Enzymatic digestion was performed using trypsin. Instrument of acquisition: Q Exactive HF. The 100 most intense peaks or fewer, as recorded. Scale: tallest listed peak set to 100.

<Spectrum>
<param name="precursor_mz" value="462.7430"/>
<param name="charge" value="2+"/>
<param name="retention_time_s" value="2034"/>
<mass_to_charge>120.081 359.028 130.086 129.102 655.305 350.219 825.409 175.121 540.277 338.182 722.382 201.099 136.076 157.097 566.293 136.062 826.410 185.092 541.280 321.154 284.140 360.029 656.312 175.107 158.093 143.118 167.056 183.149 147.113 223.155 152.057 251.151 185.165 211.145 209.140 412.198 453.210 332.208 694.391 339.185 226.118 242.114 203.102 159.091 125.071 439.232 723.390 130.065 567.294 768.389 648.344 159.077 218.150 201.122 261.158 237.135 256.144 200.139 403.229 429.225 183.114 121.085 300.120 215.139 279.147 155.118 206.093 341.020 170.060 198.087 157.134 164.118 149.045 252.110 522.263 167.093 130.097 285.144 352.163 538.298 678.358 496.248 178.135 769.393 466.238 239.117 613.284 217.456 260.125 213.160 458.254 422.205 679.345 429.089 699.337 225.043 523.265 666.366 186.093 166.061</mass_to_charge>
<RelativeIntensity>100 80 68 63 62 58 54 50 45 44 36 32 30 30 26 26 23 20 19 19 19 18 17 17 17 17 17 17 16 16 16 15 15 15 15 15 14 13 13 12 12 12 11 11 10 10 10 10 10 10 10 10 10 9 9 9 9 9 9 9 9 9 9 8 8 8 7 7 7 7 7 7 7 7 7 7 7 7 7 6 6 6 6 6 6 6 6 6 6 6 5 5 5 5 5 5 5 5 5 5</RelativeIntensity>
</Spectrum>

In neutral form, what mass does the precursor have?
923.471 Da, from (m/z − 1.00728) × 2.

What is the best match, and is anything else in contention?
VGIDTTYR, confident

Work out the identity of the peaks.
175.121	y1+
338.182	y2+
439.232	y3+
540.277	y4+
655.305	y5+
768.389	y6+
825.409	y7+
157.097	b2+
158.093	y1-NH3+
321.154	y2-NH3+
422.205	y3-NH3+
522.263	y4-H2O+
129.102	a2+
136.076	imm Y
339.185	y2+ isotope
523.265	y4-H2O+ isotope
541.280	y4+ isotope
656.312	y5+ isotope
769.393	y6+ isotope
826.410	y7+ isotope